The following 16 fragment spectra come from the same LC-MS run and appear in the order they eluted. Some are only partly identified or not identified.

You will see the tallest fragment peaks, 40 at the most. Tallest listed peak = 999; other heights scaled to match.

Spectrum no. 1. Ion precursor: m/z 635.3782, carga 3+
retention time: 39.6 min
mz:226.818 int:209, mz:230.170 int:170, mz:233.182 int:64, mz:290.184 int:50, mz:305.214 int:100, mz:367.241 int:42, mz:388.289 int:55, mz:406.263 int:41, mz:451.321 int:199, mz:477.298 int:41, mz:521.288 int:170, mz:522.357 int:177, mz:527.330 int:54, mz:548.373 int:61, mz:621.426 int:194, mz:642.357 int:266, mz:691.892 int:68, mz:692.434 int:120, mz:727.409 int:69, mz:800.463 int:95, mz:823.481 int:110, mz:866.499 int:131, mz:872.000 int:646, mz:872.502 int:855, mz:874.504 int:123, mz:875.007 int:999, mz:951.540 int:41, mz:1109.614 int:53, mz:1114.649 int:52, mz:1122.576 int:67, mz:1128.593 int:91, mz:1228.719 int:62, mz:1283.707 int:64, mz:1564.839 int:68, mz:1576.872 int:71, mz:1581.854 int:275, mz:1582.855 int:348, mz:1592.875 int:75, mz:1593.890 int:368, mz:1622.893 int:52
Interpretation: (+304.21)-TDK(+304.21)QSDVAK(+304.21)
Confidence: 0.99
Also possible: n/a
Modifications: a TMTpro tag on the N-terminus, a TMTpro tag on K3 and a TMTpro tag on K9
Theoretical neutral mass: 1903.1196 Da
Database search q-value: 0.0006
Protein's organism: Bdellovibrio bacteriovorus
Fragment matches:
b(6) 2+: 642.36
y(1): 451.32
y(3): 621.43
y(2): 522.36
b(2): 521.29
y(5): 823.48
cleaved tag: 305.21
b(8) 2+: 727.41
b(7) 2+: 691.89
b(6): 1283.71
b(3) 2+: 477.30
y(6): 951.54
b(1): 406.26

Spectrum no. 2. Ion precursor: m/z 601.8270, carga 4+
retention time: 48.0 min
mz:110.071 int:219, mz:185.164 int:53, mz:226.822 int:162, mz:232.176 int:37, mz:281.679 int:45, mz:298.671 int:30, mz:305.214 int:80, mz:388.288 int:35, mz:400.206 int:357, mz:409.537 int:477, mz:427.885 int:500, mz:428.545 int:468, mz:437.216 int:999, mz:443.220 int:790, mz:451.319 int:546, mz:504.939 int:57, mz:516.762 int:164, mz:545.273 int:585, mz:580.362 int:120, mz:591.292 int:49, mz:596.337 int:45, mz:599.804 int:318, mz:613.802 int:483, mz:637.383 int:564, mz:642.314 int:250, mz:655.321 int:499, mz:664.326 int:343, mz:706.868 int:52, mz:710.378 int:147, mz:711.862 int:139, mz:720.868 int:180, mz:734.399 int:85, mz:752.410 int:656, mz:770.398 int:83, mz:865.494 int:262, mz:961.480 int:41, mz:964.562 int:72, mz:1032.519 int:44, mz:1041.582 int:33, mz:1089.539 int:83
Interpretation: (+304.21)-YQGGHNAGHTLVIN(+0.98)GEK(+304.21)
Confidence: 0.99
Also possible: n/a
Modifications: a TMTpro tag on the N-terminus, deamidation on N14 and a TMTpro tag on K17
Theoretical neutral mass: 2403.2792 Da
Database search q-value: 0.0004
Fragment matches:
b(10) 3+: 443.22
y(4): 752.41
b(8) 2+: 545.27
y(3): 637.38
y(1): 451.32
b(10)-H2O 2+: 655.32
b(9) 2+: 613.80
b(9) 3+: 409.54
b(10) 2+: 664.33
y(5): 865.49
Imm-H: 110.07
b(11) 2+: 720.87
b(7) 2+: 516.76
b(4): 710.38
b(11)-H2O 2+: 711.86
y(2): 580.36
y(4)-H2O: 734.40
b(12) 2+: 770.40
b(8): 1089.54
cleaved tag: 305.21
y(6): 964.56
y(2)-H2O 2+: 281.68
b(2): 596.34
b(7): 1032.52
b(6): 961.48

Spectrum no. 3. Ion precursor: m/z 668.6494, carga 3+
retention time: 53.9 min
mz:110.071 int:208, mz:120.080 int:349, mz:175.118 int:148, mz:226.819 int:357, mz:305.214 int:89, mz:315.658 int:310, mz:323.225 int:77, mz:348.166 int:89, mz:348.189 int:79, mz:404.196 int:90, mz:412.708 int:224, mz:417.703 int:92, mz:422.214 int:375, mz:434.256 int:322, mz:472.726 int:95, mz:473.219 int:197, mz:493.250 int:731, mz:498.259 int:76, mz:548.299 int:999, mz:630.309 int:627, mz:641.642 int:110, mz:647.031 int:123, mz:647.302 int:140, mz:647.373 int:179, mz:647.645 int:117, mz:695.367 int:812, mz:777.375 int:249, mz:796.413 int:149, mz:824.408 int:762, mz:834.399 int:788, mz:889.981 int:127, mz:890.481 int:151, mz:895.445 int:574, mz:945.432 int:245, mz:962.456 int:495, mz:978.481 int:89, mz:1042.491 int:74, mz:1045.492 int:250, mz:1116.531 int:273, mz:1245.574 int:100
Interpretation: (+304.21)-ENFEAM(+15.99)QGFHAGW(+3.99)R
Confidence: 0.90
Also possible: n/a
Modifications: a TMTpro tag on the N-terminus, oxidation on M6 and oxidation to kynurenine on W13
Theoretical neutral mass: 2002.9280 Da
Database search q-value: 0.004
Fragment matches:
b(2): 548.30
b(3): 695.37
y(7): 834.40
b(4): 824.41
y(4): 493.25
y(5): 630.31
b(5): 895.45
y(8): 962.46
y(3): 422.21
Imm-F: 120.08
b(1): 434.26
y(5) 2+: 315.66
y(10)-CH4SO: 1116.53
y(9)-CH4SO: 1045.49
y(6): 777.38
y(8)-NH3: 945.43
Imm-H: 110.07
y(8)-NH3 2+: 473.22
a(4): 796.41
y(1): 175.12
y(11)-CH4SO: 1245.57
y(7) 2+: 417.70
b(6)-CH4SO: 978.48
y(2)-NH3: 348.17
cleaved tag: 305.21

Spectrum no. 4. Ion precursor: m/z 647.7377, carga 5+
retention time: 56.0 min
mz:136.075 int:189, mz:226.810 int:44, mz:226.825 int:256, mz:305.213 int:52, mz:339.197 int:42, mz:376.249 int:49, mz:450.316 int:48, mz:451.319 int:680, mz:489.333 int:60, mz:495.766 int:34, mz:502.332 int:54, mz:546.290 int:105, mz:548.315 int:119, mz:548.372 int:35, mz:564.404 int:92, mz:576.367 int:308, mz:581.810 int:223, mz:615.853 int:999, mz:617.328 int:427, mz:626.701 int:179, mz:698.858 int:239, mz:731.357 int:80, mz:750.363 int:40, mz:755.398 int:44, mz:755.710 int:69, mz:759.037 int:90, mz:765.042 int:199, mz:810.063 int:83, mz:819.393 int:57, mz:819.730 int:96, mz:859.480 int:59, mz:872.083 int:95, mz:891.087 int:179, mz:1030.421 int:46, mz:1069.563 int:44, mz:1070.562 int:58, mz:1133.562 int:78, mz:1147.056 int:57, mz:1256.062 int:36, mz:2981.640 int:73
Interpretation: (+304.21)-RTDAQNTAAYIGN(-17.03)GDRAETYTGGLK(+304.21)
Confidence: 0.65
Also possible: n/a
Fragment matches:
y(1): 451.32
b(9) 2+: 617.33
b(10) 2+: 698.86
b(8) 2+: 581.81
b(19) 3+: 765.04
Imm-Y: 136.08
b(23) 3+: 891.09
b(7) 2+: 546.29
b(20) 3+ iso1: 819.73
b(22) 3+: 872.08
y(2): 564.40
b(18) 3+: 731.36
b(19) 2+: 1147.06
b(20) 3+: 819.39
cleaved tag: 305.21
b(11) 2+: 755.40
b(3) 2+: 339.20
b(6) 2+: 495.77

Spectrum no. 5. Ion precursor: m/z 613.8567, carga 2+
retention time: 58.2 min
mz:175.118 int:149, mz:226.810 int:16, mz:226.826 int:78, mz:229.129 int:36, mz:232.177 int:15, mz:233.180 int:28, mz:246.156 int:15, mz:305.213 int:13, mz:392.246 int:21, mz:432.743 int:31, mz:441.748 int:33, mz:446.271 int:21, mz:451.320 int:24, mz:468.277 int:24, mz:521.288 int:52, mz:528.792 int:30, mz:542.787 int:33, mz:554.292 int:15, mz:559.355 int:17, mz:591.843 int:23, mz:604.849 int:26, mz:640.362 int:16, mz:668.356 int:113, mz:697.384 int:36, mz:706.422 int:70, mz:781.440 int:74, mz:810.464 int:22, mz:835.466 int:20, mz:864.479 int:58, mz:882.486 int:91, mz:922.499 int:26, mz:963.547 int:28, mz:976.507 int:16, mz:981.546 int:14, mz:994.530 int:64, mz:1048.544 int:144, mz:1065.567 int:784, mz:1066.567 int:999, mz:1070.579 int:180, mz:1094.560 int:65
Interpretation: (+304.21)-SEFITVAR
Confidence: 0.99
Also possible: n/a
Modifications: a TMTpro tag on the N-terminus
Theoretical neutral mass: 1225.6991 Da
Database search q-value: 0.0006
Fragment matches:
y(1): 175.12
b(3): 668.36
b(5): 882.49
b(4): 781.44
y(6): 706.42
b(5)-H2O: 864.48
b(2): 521.29
y(2)-NH3: 229.13
b(6)-H2O: 963.55
precursor-H2O 2+: 604.85
b(1): 392.25
y(4): 446.27
y(7): 835.47
y(5): 559.36
a(3): 640.36
y(2): 246.16
cleaved tag: 305.21

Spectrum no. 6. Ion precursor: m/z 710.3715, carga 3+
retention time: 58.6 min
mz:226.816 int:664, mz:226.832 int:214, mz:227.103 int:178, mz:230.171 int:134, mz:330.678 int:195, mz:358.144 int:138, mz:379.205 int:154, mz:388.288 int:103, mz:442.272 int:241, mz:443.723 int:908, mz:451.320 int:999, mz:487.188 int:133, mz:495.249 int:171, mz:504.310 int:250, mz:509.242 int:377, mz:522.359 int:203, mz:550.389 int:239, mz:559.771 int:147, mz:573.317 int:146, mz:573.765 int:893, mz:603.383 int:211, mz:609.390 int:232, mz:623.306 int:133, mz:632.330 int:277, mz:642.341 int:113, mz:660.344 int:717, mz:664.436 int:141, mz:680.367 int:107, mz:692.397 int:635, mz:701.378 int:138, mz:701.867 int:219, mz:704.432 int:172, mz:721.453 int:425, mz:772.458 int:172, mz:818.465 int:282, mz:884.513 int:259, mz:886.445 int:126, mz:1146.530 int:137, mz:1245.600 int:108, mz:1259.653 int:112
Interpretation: (+304.21)-HMSPEMEVYGNVK(+304.21)
Confidence: 0.99
Also possible: n/a
Modifications: a TMTpro tag on the N-terminus and a TMTpro tag on K13
Theoretical neutral mass: 2128.0942 Da
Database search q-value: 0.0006
Protein's organism: Bdellovibrio bacteriovorus
Fragment matches:
y(1): 451.32
b(5) 2+: 443.72
b(7) 2+: 573.77
b(3): 660.34
y(4): 721.45
b(6) 2+: 509.24
y(5): 884.51
b(1): 442.27
y(2): 550.39
b(3) 2+: 330.68
internal PE: 227.10
y(4)-NH3: 704.43
b(4) 2+: 379.21
b(2): 573.32
y(3): 664.44
internal PEM: 358.14
b(7): 1146.53
b(8) 2+: 623.31
internal PEME: 487.19
b(5): 886.45
b(3)-H2O: 642.34
b(8): 1245.60

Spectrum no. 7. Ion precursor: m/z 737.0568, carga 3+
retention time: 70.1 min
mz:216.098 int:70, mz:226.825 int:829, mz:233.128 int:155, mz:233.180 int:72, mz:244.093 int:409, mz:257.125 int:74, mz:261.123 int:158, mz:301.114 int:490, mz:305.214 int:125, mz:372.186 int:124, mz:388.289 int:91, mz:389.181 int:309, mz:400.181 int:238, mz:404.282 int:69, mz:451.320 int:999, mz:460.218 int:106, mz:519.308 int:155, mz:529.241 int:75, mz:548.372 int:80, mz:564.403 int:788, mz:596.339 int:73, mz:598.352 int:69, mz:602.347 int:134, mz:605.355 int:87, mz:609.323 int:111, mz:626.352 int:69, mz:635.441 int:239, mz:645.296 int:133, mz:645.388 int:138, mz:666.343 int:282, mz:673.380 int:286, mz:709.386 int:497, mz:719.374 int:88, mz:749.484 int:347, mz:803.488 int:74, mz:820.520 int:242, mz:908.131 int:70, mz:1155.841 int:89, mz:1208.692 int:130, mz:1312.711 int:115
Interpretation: NEGVVASSAWPYQANALK(+304.21)
Confidence: 0.99
Also possible: n/a
Modifications: a TMTpro tag on K18
Theoretical neutral mass: 2208.1500 Da
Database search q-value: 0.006
Fragment matches:
y(1): 451.32
y(2): 564.40
b(3): 301.11
b(2): 244.09
y(4): 749.48
internal PYQ: 389.18
y(5): 820.52
y(3): 635.44
b(4): 400.18
internal PY: 261.12
internal PY-CO: 233.13
internal PYQANA: 645.30
y(8): 1208.69
cleaved tag: 305.21
a(4): 372.19
internal PYQA: 460.22
y(5)-NH3: 803.49
internal ANA: 257.13
y(8)-NH3 2+: 596.34
a(2): 216.10

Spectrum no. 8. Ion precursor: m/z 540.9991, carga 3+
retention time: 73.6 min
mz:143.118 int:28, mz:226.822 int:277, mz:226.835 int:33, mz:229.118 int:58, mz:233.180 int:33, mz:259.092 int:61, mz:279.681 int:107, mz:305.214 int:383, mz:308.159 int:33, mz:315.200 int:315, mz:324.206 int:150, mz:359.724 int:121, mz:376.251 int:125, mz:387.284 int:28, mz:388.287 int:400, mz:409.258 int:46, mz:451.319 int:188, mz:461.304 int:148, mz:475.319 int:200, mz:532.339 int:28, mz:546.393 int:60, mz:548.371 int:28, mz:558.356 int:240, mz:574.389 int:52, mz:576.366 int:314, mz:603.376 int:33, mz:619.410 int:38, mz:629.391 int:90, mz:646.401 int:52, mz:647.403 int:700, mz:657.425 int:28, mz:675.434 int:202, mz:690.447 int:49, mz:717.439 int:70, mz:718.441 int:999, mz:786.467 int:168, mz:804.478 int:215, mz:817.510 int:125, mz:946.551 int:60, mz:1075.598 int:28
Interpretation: no confident match

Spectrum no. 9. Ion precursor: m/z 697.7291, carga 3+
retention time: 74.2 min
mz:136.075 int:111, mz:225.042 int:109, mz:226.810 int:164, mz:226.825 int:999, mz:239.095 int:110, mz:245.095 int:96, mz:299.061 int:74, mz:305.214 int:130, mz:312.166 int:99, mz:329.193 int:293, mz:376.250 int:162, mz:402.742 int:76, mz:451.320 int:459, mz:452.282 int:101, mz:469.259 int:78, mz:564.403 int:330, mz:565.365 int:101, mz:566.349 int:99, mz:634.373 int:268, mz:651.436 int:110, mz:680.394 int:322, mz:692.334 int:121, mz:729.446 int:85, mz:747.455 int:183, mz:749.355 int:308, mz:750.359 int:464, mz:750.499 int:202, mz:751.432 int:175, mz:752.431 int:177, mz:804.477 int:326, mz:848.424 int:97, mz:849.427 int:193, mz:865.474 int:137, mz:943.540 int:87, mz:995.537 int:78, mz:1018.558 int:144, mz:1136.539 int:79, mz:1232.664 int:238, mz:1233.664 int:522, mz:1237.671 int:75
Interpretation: (+304.21)-TVEIGPM(+15.99)YESVLK(+304.21) isolated at M+1
Confidence: 0.95
Also possible: n/a
Modifications: a TMTpro tag on the N-terminus, oxidation on M7 and a TMTpro tag on K13
Theoretical neutral mass: 2089.1626 Da
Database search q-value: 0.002
Protein's organism: Bdellovibrio bacteriovorus
Fragment matches:
y(1): 451.32
y(2): 564.40
b(5): 804.48
b(3): 634.37
y(4): 750.50
b(4): 747.46
cleaved tag: 305.21
Imm-Y: 136.08
b(4)-H2O: 729.45

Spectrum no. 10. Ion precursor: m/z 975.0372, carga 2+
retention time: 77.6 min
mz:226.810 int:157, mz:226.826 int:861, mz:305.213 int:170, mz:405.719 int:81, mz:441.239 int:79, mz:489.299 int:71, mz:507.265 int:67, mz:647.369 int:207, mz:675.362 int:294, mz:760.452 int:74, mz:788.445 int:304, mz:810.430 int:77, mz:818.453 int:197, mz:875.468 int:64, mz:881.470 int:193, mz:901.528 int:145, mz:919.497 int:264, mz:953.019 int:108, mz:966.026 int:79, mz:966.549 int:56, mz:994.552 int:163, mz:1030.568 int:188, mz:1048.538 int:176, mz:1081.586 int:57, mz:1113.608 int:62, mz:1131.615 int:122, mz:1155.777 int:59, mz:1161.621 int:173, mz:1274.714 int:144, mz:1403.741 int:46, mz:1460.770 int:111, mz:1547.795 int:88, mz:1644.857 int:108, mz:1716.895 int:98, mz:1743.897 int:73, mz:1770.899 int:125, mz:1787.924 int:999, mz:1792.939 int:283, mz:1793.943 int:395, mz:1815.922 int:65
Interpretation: (+304.21)-PSGEIIETPITANFR
Confidence: 0.99
Also possible: n/a
Modifications: a TMTpro tag on the N-terminus
Theoretical neutral mass: 1948.0590 Da
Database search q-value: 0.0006
Protein's organism: Bdellovibrio bacteriovorus
Fragment matches:
b(5): 788.45
b(4): 675.36
y(8): 919.50
a(4): 647.37
y(7): 818.45
b(7): 1030.57
y(9): 1048.54
y(10): 1161.62
cleaved tag: 305.21
b(6): 901.53
y(11): 1274.71
b(8): 1131.62
y(13): 1460.77
y(14): 1547.80
precursor-H2O 2+: 966.03
a(5): 760.45
b(2): 489.30
y(4): 507.27
b(8)-H2O: 1113.61
y(12): 1403.74

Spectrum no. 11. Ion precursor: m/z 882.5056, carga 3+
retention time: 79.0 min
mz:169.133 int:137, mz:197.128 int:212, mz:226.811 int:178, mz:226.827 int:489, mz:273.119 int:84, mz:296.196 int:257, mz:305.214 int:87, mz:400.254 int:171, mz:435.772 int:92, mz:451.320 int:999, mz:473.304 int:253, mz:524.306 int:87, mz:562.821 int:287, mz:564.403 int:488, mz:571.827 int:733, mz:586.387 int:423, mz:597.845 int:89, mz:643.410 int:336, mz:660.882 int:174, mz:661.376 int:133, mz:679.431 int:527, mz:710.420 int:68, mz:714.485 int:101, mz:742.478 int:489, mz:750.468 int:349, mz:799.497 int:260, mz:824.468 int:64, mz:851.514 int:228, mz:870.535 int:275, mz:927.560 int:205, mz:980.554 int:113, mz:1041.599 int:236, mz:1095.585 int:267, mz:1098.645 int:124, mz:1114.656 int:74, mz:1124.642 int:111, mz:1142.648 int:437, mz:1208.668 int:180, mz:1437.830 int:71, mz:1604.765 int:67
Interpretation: (+304.21)-PAIGVGAGNTPVVIDETADIK(+304.21)
Confidence: 0.99
Also possible: n/a
Modifications: a TMTpro tag on the N-terminus and a TMTpro tag on K21
Theoretical neutral mass: 2644.4933 Da
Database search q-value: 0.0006
Fragment matches:
y(1): 451.32
y(3): 679.43
b(5): 742.48
y(2): 564.40
b(10): 1142.65
b(3): 586.39
y(4): 750.47
b(4): 643.41
b(7): 870.54
y(7): 1095.59
b(6): 799.50
internal PVV: 296.20
b(2): 473.30
b(9): 1041.60
y(5): 851.51
internal PV: 197.13
b(8): 927.56
y(8): 1208.67
internal PV-CO: 169.13
y(6): 980.55
b(10)-H2O: 1124.64
a(5): 714.49
internal PVVID: 524.31
cleaved tag: 305.21
internal GNT: 273.12
a(10): 1114.66
b(13): 1437.83

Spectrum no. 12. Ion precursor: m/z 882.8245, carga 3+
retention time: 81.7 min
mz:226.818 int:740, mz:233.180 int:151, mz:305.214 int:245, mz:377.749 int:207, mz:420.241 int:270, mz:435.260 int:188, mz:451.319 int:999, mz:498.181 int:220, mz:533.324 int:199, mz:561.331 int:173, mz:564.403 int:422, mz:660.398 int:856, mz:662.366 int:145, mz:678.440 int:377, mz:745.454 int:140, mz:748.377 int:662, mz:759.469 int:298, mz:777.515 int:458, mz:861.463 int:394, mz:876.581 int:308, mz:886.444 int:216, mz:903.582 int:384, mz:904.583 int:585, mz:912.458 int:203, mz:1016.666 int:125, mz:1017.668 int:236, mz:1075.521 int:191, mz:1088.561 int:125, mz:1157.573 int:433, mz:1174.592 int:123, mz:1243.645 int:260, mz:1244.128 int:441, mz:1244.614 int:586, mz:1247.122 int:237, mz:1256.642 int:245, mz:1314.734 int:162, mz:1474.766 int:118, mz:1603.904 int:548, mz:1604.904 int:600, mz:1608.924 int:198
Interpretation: (+304.21)-GQAVVN(-17.03)GDEVSAENIVVNLK(+304.21)
Confidence: 0.70
Also possible: n/a
Fragment matches:
y(1): 451.32
b(4): 660.40
y(4): 777.52
b(9): 1157.57
y(2): 564.40
y(3): 678.44
y(5): 876.58
b(5): 759.47
cleaved tag: 305.21
b(10): 1256.64
b(3): 561.33
y(11) 2+: 745.45

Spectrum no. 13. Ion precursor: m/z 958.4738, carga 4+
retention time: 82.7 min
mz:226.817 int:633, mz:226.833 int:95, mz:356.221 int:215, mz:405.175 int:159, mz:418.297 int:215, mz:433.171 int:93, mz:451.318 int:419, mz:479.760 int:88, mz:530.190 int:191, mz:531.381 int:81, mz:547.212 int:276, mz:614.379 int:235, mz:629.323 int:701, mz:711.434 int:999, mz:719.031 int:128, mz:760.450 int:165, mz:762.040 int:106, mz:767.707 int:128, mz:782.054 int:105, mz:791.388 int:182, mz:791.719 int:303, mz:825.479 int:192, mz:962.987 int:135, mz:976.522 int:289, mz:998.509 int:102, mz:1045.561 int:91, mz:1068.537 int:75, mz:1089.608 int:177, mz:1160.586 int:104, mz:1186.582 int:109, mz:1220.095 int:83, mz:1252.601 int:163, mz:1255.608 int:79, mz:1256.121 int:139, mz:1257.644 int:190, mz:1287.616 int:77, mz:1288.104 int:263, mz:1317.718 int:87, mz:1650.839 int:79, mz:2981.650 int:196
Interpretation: (+304.21)-ILNDSEIIDFADHHAGTM(+15.99)AMAPN(+0.98)GYNPYK(+304.21)
Confidence: 0.90
Also possible: n/a
Modifications: a TMTpro tag on the N-terminus, oxidation on M18, deamidation on N23 and a TMTpro tag on K29
Theoretical neutral mass: 3829.8577 Da
Protein's organism: Bdellovibrio bacteriovorus
Fragment matches:
y(3): 711.43
y(8) 2+: 629.32
y(1): 451.32
b(19) 3+ iso1: 791.72
b(6): 976.52
internal PN(+0.98)GYN: 547.21
y(2): 614.38
y(3) 2+: 356.22
b(1): 418.30
y(4): 825.48
y(8): 1257.64
b(19) 3+: 791.39
b(7): 1089.61
b(4): 760.45
b(14) 2+: 962.99
b(18) 3+: 767.71
b(19) 2+: 1186.58
y(7): 1160.59
b(15) 2+: 998.51
internal PN(+0.98)GY: 433.17
y(6): 1045.56
b(9): 1317.72
b(2): 531.38
b(12): 1650.84
b(21) 2+: 1287.62
b(17)-H2O 2+: 1068.54

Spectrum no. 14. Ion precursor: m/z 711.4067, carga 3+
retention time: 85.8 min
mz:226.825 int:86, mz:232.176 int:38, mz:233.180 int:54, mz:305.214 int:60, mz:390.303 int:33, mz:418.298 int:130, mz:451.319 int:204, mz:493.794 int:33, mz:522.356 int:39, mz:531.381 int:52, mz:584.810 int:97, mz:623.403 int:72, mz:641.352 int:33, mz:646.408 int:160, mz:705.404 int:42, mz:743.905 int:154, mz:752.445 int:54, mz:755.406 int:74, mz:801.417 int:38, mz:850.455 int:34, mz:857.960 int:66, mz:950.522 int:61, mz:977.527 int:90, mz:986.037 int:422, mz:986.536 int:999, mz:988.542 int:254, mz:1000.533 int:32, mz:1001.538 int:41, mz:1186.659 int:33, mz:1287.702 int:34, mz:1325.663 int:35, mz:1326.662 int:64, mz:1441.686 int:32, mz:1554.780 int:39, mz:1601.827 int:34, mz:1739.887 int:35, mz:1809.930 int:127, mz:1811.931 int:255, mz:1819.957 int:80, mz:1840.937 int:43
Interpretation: (+304.21)-LIDQATAEIVETAK(+304.21) + a sodium ion in place of a proton (+21.982 Da) (site open)
Confidence: 0.90
Also possible: n/a
Fragment matches:
y(1): 451.32
b(3): 646.41
y(11) 2+: 743.91
b(1): 418.30
y(3): 623.40
y(13) 2+: 857.96
cleaved tag: 305.21
y(4): 752.45
b(2): 531.38
precursor-H2O 3+: 705.40
y(2): 522.36
y(12) 2+: 801.42
y(12): 1601.83
y(9): 1287.70
a(1): 390.30
y(8): 1186.66

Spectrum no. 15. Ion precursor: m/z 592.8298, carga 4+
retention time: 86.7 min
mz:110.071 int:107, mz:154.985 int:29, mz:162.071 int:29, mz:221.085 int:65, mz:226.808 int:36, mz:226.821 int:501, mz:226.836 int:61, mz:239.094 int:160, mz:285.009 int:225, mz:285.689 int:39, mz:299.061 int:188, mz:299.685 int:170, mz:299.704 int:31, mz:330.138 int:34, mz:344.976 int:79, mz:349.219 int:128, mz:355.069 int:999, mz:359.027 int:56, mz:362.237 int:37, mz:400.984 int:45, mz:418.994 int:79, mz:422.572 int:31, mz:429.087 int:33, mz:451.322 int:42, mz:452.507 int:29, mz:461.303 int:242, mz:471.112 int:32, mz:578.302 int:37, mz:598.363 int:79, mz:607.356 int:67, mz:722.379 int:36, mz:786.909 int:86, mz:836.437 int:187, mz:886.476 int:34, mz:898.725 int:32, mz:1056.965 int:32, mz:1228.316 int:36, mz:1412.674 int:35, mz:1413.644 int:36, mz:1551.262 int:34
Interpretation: (+304.21)-GVHVVEDDLLAALDSGK(+304.21) + a sodium ion in place of a proton (+21.982 Da) (site open)
Confidence: 0.90
Also possible: n/a
Fragment matches:
b(2): 461.30
y(13) 2+: 836.44
b(3) 2+: 299.69
b(4) 2+: 349.22
Imm-H: 110.07
y(12) 2+: 786.91
b(3): 598.36
y(9) 2+: 607.36
y(1): 451.32
b(1): 362.24
b(8) 2+: 578.30
y(11) 2+: 722.38

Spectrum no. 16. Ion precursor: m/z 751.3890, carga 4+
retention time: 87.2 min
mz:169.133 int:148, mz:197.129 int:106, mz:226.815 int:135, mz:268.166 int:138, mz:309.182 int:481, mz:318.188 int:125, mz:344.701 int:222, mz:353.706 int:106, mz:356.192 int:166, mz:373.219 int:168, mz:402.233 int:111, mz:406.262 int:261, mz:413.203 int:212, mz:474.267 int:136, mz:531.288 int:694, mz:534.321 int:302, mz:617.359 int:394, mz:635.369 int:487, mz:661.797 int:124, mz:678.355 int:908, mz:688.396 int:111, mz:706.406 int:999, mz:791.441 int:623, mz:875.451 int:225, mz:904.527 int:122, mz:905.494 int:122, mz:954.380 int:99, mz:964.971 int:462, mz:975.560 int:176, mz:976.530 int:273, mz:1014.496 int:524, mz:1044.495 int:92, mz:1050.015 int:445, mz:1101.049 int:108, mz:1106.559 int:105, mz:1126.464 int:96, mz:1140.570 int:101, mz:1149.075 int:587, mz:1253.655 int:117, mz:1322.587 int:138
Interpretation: (+304.21)-TQTAPVATPQELADYDAIIFGTPTR with a sodium ion in place of a proton (+21.982 Da); the site is not settled
Confidence: 0.90
Also possible: n/a
Fragment matches:
b(4): 706.41
y(6): 678.36
y(5): 531.29
y(7): 791.44
y(21) 2+: 1149.08
b(3): 635.37
y(17) 2+: 964.97
b(3)-H2O: 617.36
b(2): 534.32
b(1): 406.26
y(9): 975.56
y(3): 373.22
y(3)-NH3: 356.19
internal PV-CO: 169.13
internal APV: 268.17
y(4): 474.27
y(8): 904.53
y(11): 1253.66
b(4)-H2O: 688.40
internal PV: 197.13
y(21)-NH3 2+: 1140.57

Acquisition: Digestion enzyme: trypsin. Which instrument? Orbitrap Fusion Lumos.